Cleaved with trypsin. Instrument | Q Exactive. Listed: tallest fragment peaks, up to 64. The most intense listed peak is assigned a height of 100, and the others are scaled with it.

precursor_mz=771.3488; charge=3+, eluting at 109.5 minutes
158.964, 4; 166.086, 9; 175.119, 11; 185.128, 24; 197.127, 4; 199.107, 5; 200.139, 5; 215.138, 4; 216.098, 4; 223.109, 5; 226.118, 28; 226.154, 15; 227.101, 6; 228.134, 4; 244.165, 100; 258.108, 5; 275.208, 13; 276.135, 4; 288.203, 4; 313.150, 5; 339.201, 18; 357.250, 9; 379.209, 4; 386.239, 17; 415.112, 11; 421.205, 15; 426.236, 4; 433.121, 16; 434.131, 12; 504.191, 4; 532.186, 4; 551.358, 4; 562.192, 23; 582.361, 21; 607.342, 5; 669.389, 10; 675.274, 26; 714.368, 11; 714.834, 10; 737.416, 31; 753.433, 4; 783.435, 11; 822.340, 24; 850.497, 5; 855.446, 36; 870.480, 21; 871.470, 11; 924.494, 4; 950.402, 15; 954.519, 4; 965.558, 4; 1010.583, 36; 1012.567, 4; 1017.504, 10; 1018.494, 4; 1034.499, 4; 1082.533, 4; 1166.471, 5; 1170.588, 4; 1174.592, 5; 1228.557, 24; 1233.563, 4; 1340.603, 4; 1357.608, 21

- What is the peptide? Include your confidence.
  FC[Methylthio]HQLFQESEM[Oxidation]SNSPQIPK, strong

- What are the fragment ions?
  244.165: y2; 675.274: b5; 822.340: b6; 562.192: b4; 582.361: y5; 339.201: internal-PQI; 950.402: b7; 226.154: y2-H2O; 434.131: b3; 783.435: y7; 669.389: y6; 1017.504: y9; 357.250: y3; 1166.471: b9; 313.150: internal-SPQ; 379.209: internal-HQL; 426.236: internal-SPQI

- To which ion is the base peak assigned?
  m/z 244.165 represents y2, namely the last 2 residues (PK), charge 1+.